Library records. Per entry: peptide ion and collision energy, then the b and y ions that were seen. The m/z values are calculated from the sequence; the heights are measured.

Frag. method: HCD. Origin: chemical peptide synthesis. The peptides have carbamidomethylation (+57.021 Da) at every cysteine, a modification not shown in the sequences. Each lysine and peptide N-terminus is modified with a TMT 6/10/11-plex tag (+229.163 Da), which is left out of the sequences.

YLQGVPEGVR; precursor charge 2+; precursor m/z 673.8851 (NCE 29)
175.1190 36 y1
331.2088 61 y3
393.2336 53 b1
506.3176 31 b2
557.3042 39 y5
634.3762 31 b3
656.3726 5 y6
691.3976 15 b4
713.3940 30 y7
790.4661 100 b5
841.4526 35 y8
954.5367 56 y9
1016.5614 54 b7
1073.5829 11 b8
1172.6512 28 b9

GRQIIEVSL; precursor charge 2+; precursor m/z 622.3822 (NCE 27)
132.1019 3 y1
219.1339 29 y2
318.2024 5 y3
342.7213 5 b4^2+
399.2634 14 b5^2+
443.2928 2 b2
447.2449 2 y4
463.7847 69 b6^2+
513.3189 100 b7^2+
556.8349 87 b8^2+
684.4354 2 b4
797.5195 4 b5
926.5621 7 b6
1025.6305 8 b7

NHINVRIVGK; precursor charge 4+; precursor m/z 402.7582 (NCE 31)
241.1397 12 b2^2+
297.6817 2 b3^2+
321.8611 2 b6^3+
344.2131 22 b1
354.7032 5 b4^2+
376.2757 7 y1
401.2790 3 y5^2+
404.2374 1 b5^2+
422.2732 2 y9^3+
433.2972 17 y2
450.8132 13 y6^2+
481.2720 48 b2
507.8347 100 y7^2+
532.3656 7 y3
564.3767 28 y8^2+
588.3641 1 b8^2+
594.3561 1 b3
645.4497 4 y4

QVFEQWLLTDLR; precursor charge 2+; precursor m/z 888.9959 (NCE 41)
175.1190 30 y1
288.2030 100 y2
358.2288 47 b1
403.2299 3 y3
457.2972 22 b2
604.3656 14 b3
617.3617 3 y5
730.4457 3 y6
733.4082 18 b4
861.4668 27 b5
916.5251 3 y7
1044.5836 4 y8
1047.5461 7 b6
1160.6301 3 b7
1173.6262 2 y9
1320.6947 4 y10
1419.7631 3 y11

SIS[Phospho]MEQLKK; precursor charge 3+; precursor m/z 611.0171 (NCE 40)
317.2022 69 b1
367.2704 17 y2^2+
376.2757 100 y1
423.8125 19 y3^2+
430.2863 37 b2
487.8418 47 y4^2+
552.3631 20 y5^2+
617.8833 26 y6^2+
733.5336 16 y2
846.6177 8 y3
974.6763 6 y4

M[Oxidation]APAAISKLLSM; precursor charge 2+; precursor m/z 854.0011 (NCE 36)
237.0903 5 y2
377.2056 100 b1
448.2427 66 b2
545.2955 3 b3
616.3326 9 b4
622.8755 31 b8^2+
679.4175 37 b9^2+
687.3697 16 b5
735.9595 29 b10^2+
779.4756 16 b11^2+
800.4538 12 b6
820.5164 25 y5
907.5484 47 y6
1020.6324 17 y7
1091.6696 16 y8
1162.7067 6 y9
1259.7595 63 y10
1330.7966 20 y11

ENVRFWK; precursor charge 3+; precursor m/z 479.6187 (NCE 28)
281.6812 9 y2^2+
355.2154 14 y3^2+
359.2128 16 b1
364.7163 84 b4^2+
376.2757 100 y1
438.2505 21 b5^2+
473.2557 60 b2
482.8001 12 y5^2+
531.2901 35 b6^2+
539.8216 37 y6^2+
562.3550 67 y2
572.3242 21 b3
709.4235 63 y3

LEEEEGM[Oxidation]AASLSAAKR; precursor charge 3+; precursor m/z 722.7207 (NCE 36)
175.1190 46 y1
337.7292 13 y4^2+
343.2543 41 b1
381.2452 13 y5^2+
437.7872 24 y6^2+
472.2969 46 b2
481.3032 13 y7^2+
516.8218 24 y8^2+
552.3403 39 y9^2+
601.3395 48 b3
603.4139 13 y3
654.3688 11 y11^2+
674.4510 20 y4
718.8901 9 y12^2+
730.3821 67 b4
761.4831 61 y5
783.4114 9 y13^2+
847.9327 11 y14^2+
859.4246 50 b5
874.5671 30 y6
912.4540 17 y15^2+
916.4461 100 b6
961.5992 59 y7
996.5216 24 b15^2+
1032.6364 37 y8
1063.4816 17 b7
1103.6735 28 y9
1134.5187 9 b8

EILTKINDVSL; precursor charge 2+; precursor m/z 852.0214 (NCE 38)
219.1339 1 y2
359.2128 24 b1
472.2969 13 b2
522.3469 13 b5^2+
578.8889 8 b6^2+
585.3809 10 b3
635.9104 10 b7^2+
686.4286 6 b4
693.4238 100 b8^2+
742.9581 16 b9^2+
786.4741 11 b10^2+
1017.6142 2 y7
1043.6865 1 b5
1118.6619 3 y8
1231.7460 5 y9
1344.8300 3 y10

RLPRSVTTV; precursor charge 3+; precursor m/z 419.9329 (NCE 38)
118.0863 79 y1
193.6393 48 b1^2+
219.1339 49 y2
250.1813 5 b2^2+
376.7583 23 b4^2+
386.2713 16 b1
420.2743 100 b5^2+
469.8085 27 b6^2+
520.3323 28 b7^2+
570.8561 10 b8^2+
596.4081 1 b3
759.4359 6 y7
872.5200 2 y8

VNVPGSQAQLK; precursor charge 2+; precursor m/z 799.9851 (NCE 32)
329.2386 22 b1
376.2757 30 y1
443.2816 59 b2
489.3598 15 y2
529.3138 11 y8^2+
542.3500 67 b3
617.4184 11 y3
688.4555 11 y4
816.5141 4 y5
903.5461 4 y6
911.5148 7 b7
960.5676 7 y7
982.5519 7 b8
1057.6204 100 y8
1110.6105 7 b9
1156.6887 7 y9
1223.6946 7 b10
1270.7317 19 y10